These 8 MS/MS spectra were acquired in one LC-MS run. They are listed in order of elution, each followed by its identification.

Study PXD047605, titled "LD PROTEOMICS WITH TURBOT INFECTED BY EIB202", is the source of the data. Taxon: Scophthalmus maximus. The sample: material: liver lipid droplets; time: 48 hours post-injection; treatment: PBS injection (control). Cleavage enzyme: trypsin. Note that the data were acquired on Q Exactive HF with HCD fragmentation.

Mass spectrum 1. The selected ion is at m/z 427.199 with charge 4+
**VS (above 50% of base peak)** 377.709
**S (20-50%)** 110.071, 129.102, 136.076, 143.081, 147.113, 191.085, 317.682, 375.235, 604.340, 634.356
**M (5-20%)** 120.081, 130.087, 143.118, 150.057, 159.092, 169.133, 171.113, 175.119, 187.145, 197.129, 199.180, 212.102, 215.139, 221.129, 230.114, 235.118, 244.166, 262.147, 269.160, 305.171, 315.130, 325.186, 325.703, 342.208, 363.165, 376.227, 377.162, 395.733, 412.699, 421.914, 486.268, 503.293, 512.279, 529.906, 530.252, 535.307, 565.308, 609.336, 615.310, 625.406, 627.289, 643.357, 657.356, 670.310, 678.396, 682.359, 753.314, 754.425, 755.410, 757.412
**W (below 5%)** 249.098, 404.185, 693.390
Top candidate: TQHDEYWHPHIDK
Posterior probability: 90%
Elemental formula: C77H104N22O23
Calculated monoisotopic mass: 1704.7645 Da
Explained intensity: 21%
Cleavages seen: 5 of 12
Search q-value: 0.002
Neutral mass: 1704.767 Da
Explained peaks: 129.102 -> y1-H2O; 110.071 -> Imm-H; 136.076 -> Imm-Y; 147.113 -> y1; 609.336 -> y5; 130.087 -> y1-NH3; 305.171 -> y5++; 159.092 -> Imm-W; 212.102 -> b2-H2O; 230.114 -> b2; 512.279 -> y4; 670.310 -> y10++
Probably mixed in: GKHELITQLSR, 3+, precursor 427.91. Ions: 175.119 -> y1; 375.235 -> y3; 503.293 -> y4; 565.308 -> b5; 604.340 -> y5; 678.396 -> b6

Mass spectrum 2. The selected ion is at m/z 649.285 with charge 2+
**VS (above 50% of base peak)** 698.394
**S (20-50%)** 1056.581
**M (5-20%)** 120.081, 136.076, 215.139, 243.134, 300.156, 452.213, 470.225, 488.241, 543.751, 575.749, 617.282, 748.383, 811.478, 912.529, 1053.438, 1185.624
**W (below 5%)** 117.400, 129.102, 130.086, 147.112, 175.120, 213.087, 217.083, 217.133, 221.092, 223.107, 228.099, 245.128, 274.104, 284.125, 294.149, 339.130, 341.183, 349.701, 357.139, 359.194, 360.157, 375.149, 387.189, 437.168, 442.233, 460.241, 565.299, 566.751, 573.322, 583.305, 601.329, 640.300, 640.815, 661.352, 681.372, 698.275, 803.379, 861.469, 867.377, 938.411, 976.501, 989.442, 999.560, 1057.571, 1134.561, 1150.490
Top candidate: FPDASEDELM(ox)K
Posterior probability: 90%
Elemental formula: C55H84N12O22S
Calculated monoisotopic mass: 1296.5544 Da
Explained intensity: 19%
Cleavages seen: 6 of 10
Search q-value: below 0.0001
Neutral mass: 1296.555 Da
Explained peaks: 575.749 -> y10++; 1053.438 -> y9; 120.081 -> Imm-F; 543.751 -> y10-CH4SO++; 617.282 -> p-CH4SO++; 129.102 -> y1-H2O; 867.377 -> y7; 147.112 -> y1; 217.133 -> a2; 938.411 -> y8; 989.442 -> y9-CH4SO; 294.149 -> y2; 245.128 -> b2; 803.379 -> y7-CH4SO; 1150.490 -> y10; 360.157 -> b3; 130.086 -> y1-NH3

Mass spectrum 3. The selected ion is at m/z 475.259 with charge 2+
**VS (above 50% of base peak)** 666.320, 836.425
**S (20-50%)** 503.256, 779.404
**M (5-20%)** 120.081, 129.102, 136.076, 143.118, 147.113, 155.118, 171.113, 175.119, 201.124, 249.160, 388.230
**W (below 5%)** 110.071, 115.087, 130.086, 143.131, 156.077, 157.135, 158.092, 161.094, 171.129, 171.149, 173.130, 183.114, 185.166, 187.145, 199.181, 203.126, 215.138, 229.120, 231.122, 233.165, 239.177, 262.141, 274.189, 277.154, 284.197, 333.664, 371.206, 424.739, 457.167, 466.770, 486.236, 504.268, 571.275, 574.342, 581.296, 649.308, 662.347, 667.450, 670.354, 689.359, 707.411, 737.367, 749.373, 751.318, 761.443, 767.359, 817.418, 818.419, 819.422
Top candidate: IGLYDNVR
Posterior probability: 99%
Elemental formula: C42H68N12O13
Calculated monoisotopic mass: 948.5029 Da
Explained intensity: 71%
Cleavages seen: 7 of 7
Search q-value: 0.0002
Neutral mass: 948.503 Da
Explained peaks: 836.425 -> y7; 666.320 -> y5; 503.256 -> y4; 779.404 -> y6; 171.113 -> b2; 143.118 -> a2; 175.119 -> y1; 388.230 -> y3; 136.076 -> Imm-Y; 249.160 -> LY-CO internal; 284.197 -> b3; 277.154 -> LY internal; 818.419 -> y7-H2O; 274.189 -> y2; 158.092 -> y1-NH3; 333.664 -> y5++; 371.206 -> y3-NH3

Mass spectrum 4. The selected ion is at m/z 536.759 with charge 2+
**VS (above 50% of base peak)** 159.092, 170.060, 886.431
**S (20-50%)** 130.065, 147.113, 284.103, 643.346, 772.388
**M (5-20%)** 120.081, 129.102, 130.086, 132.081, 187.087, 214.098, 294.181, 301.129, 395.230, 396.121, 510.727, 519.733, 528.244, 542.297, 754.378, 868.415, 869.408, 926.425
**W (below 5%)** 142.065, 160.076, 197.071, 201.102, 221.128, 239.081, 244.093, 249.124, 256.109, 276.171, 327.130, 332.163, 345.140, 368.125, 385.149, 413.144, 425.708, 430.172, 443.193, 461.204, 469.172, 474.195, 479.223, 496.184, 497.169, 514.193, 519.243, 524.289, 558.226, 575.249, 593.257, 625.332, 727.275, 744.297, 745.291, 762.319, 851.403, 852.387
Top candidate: WNETFTFK
Posterior probability: 99%
Elemental formula: C52H69N11O14
Calculated monoisotopic mass: 1071.5025 Da
Explained intensity: 65%
Cleavages seen: 7 of 7
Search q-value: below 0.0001
Neutral mass: 1071.503 Da
Explained peaks: 159.092 -> Imm-W; 886.431 -> y7; 772.388 -> y6; 284.103 -> b2-NH3; 643.346 -> y5; 147.113 -> y1; 294.181 -> y2; 395.230 -> y3; 542.297 -> y4; 120.081 -> Imm-F; 869.408 -> y7-NH3; 528.244 -> p-NH3++; 754.378 -> y6-H2O; 129.102 -> y1-H2O; 130.086 -> y1-NH3; 301.129 -> b2; 868.415 -> y7-H2O; 249.124 -> TF internal; 413.144 -> b3-NH3; 221.128 -> TF-CO internal; 244.093 -> NE internal; 276.171 -> y2-H2O; 524.289 -> y4-H2O; 327.130 -> NET-H2O internal; 514.193 -> b4-NH3; 625.332 -> y5-H2O; 345.140 -> NET internal; 430.172 -> b3

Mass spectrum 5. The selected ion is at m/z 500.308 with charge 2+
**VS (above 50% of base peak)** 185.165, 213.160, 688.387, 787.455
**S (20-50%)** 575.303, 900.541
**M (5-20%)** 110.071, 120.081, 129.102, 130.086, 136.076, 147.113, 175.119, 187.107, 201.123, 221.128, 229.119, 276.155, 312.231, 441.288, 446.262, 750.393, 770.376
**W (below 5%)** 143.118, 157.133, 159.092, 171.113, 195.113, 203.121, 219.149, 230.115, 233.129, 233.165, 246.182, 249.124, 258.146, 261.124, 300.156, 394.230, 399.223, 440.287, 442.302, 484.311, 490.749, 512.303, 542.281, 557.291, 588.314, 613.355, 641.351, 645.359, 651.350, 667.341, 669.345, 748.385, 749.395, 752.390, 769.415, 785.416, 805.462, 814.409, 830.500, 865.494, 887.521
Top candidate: VLVLEGLEK
Posterior probability: 99%
Elemental formula: C46H82N10O14
Calculated monoisotopic mass: 998.6012 Da
Explained intensity: 67%
Cleavages seen: 7 of 8
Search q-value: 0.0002
Neutral mass: 998.601 Da
Explained peaks: 787.455 -> y7; 185.165 -> a2; 213.160 -> b2; 688.387 -> y6; 575.303 -> y5; 900.541 -> y8; 446.262 -> y4; 147.113 -> y1; 129.102 -> y1-H2O; 276.155 -> y2; 312.231 -> b3; 130.086 -> y1-NH3; 399.223 -> VLEG internal; 258.146 -> y2-H2O; 300.156 -> LEG internal; 171.113 -> GL internal; 143.118 -> GL-CO internal; 557.291 -> y5-H2O; 394.230 -> y7++

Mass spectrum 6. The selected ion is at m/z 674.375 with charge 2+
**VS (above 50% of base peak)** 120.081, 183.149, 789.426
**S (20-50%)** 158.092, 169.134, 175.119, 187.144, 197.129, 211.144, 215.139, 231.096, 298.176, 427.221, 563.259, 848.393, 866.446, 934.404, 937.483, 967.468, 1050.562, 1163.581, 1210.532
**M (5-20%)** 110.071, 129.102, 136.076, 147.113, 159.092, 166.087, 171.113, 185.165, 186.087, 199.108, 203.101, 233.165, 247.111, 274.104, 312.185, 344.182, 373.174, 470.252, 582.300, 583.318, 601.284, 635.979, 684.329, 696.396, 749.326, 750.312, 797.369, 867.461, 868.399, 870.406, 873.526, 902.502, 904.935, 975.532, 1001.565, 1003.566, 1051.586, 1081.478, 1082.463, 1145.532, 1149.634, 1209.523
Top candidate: TPVIAGGIFVMDK
Posterior probability: 90%
Elemental formula: C62H102N14O17S
Calculated monoisotopic mass: 1346.7268 Da
Explained intensity: 19%
Cleavages seen: 5 of 12
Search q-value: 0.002
Neutral mass: 1346.735 Da
Explained peaks: 120.081 -> Imm-F; 937.483 -> y9; 298.176 -> b3; 866.446 -> y8; 1050.562 -> y10; 129.102 -> y1-H2O; 147.113 -> y1; 171.113 -> a2; 199.108 -> b2; 1149.634 -> y11

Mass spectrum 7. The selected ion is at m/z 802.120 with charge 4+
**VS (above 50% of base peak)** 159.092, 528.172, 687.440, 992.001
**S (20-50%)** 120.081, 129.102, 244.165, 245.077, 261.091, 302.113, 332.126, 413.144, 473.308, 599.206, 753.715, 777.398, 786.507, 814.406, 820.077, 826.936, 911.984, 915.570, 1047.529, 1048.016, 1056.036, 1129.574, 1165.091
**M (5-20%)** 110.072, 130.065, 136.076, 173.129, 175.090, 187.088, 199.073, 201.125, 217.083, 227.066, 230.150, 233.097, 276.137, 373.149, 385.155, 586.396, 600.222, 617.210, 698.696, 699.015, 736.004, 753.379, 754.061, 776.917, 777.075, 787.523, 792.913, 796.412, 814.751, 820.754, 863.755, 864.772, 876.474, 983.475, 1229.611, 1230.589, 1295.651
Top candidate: EDWDAMEAFQC(cam)AVTHAEGNQEVTITKPK
Posterior probability: 99%
Elemental formula: C137H209N37O48S2
Calculated monoisotopic mass: 3204.4492 Da
Explained intensity: 74%
Cleavages seen: 15 of 27
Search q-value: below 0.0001
Neutral mass: 3204.451 Da
Explained peaks: 159.092 -> Imm-W; 992.001 -> y18++; 687.440 -> y6; 528.172 -> b4-H2O; 120.081 -> Imm-F; 599.206 -> b5-H2O; 1056.036 -> y19++; 1129.574 -> y20++; 786.507 -> y7; 244.165 -> y2; 1165.091 -> y21++; 826.936 -> y15++; 129.102 -> y1-H2O; 911.984 -> y17++; 302.113 -> DW internal; 753.715 -> y20+++ M+1; 473.308 -> y4; 413.144 -> b3-H2O; 332.126 -> AME internal; 261.091 -> ME internal; 1047.529 -> y19-NH3++; 245.077 -> b2; 820.077 -> y22+++; 1229.611 -> y22++; 863.755 -> y23+++; 227.066 -> b2-H2O; 617.210 -> b5; 586.396 -> y5; 230.150 -> TK internal; 373.149 -> WDA internal; 983.475 -> y18-NH3++; 753.379 -> y20+++; 876.474 -> y16++; 173.129 -> VT-CO internal; 201.125 -> VT internal; 110.072 -> Imm-H; 217.083 -> a2; 276.137 -> FQ internal; 233.097 -> ME-CO internal

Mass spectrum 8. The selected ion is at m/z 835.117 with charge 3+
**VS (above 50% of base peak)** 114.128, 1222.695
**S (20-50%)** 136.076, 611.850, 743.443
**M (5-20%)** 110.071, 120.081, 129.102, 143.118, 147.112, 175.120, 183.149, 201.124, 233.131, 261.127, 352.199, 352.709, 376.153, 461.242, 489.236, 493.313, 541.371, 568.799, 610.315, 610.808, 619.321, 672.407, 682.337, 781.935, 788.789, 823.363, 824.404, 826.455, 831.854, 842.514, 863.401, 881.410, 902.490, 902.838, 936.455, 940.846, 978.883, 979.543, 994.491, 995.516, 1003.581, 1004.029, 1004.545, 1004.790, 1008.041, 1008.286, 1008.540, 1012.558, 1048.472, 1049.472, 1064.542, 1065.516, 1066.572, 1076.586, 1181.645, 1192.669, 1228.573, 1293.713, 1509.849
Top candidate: M(ox)LDIYTQISSIPIGYNHPALLK
Posterior probability: 90%
Elemental formula: C115H183N27O33S
Calculated monoisotopic mass: 2502.3192 Da
Explained intensity: 41%
Cleavages seen: 9 of 21
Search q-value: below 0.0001
Neutral mass: 2502.329 Da
Explained peaks: 1222.695 -> y11; 611.850 -> y11++; 136.076 -> Imm-Y; 1012.558 -> y9; 233.131 -> a2; 110.071 -> Imm-H; 261.127 -> b2; 376.153 -> b3; 881.410 -> b7; 1008.540 -> y18++ M+1; 147.112 -> y1; 489.236 -> b4; 1509.849 -> y14; 129.102 -> y1-H2O; 994.491 -> b8; 541.371 -> y5; 1008.041 -> y18++; 863.401 -> b7-H2O; 461.242 -> a4